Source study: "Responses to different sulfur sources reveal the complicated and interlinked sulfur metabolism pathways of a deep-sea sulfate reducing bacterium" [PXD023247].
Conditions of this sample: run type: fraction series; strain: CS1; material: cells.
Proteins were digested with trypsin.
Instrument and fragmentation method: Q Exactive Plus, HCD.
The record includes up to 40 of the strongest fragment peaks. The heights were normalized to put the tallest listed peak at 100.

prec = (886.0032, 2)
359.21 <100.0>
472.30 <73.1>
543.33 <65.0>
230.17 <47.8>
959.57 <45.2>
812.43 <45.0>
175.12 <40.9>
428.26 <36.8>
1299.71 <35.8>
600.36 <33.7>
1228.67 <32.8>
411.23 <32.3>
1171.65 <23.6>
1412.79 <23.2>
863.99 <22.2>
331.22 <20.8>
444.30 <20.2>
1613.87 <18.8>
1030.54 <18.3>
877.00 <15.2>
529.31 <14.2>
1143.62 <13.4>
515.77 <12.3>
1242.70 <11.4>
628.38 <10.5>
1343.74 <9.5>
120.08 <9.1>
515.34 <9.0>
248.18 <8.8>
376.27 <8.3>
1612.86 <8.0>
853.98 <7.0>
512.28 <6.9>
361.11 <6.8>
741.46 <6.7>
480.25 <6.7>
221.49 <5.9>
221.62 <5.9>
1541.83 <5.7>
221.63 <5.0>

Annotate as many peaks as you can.
120.08 → imm. F
175.12 → y1
230.17 → whole tag
331.22 → a1
359.21 → b1
411.23 → y4-NH3
428.26 → y4
444.30 → a2
472.30 → b2
512.28 → y5-NH3
515.34 → a3
529.31 → y5
543.33 → b3
600.36 → b4
628.38 → y6
741.46 → y7
812.43 → b6
877.00 → prec-H2O^2
959.57 → y9
1030.54 → b8
1143.62 → b9
1171.65 → y11
1228.67 → y12
1242.70 → b10
1299.71 → y13
1343.74 → b11
1412.79 → y14

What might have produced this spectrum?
{"(tmt)-EIAGPDFAIVTPGVR": "near certain, 99%"}